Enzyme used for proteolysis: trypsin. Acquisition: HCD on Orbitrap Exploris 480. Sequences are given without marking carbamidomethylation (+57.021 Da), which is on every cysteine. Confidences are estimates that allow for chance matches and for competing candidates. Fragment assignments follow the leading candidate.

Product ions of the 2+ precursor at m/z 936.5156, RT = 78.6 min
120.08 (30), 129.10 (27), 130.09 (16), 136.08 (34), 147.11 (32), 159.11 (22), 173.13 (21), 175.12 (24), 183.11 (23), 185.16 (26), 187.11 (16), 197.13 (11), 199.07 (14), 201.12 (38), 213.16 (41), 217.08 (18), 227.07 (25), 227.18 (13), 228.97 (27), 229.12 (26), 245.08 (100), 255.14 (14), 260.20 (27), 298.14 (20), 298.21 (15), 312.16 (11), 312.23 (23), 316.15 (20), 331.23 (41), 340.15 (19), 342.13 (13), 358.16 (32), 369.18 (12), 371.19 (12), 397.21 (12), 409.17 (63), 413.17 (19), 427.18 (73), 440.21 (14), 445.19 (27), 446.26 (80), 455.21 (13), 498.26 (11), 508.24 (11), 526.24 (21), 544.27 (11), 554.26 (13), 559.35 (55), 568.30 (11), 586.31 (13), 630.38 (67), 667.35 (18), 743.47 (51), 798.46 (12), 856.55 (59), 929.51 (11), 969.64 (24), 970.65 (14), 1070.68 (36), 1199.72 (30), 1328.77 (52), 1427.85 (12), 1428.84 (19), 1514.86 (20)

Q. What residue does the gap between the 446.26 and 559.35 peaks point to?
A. A gap of 113.09 fits leucine or isoleucine (L/I), residue mass 113.08.

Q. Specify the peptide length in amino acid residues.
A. Peptide length = 17 residues.

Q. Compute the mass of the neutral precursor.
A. Neutral mass: 1871.017 Da; formula: (m/z − 1.00728) × 2.

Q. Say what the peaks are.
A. 147.11: y1; 260.20: y2; 331.23: y3; 446.26: y4; 559.35: y5; 630.38: y6; 743.47: y7; 856.55: y8; 969.64: y9; 1070.68: y10; 1199.72: y11; 1328.77: y12; 1514.86: y14; 245.08: b2; 358.16: b3; 445.19: b4; 544.27: b5; 129.10: y1-H2O; 130.09: y1-NH3; 227.07: b2-H2O; 340.15: b3-H2O; 427.18: b4-H2O; 217.08: a2; 159.11: int SV-CO; 173.13: int LS-CO; 183.11: int LS-H2O; 187.11: int SV; 201.12: int LS; 227.18: int IL; 229.12: int DL; 298.14: int DLS-H2O; 298.21: int LLA; 316.15: int DLS; 371.19: int ALN(+0.98)A

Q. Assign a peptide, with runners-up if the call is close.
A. EDLSVEETILLALN(+0.98)ALK [99%]

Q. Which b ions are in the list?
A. b2, b3, b4 and b5.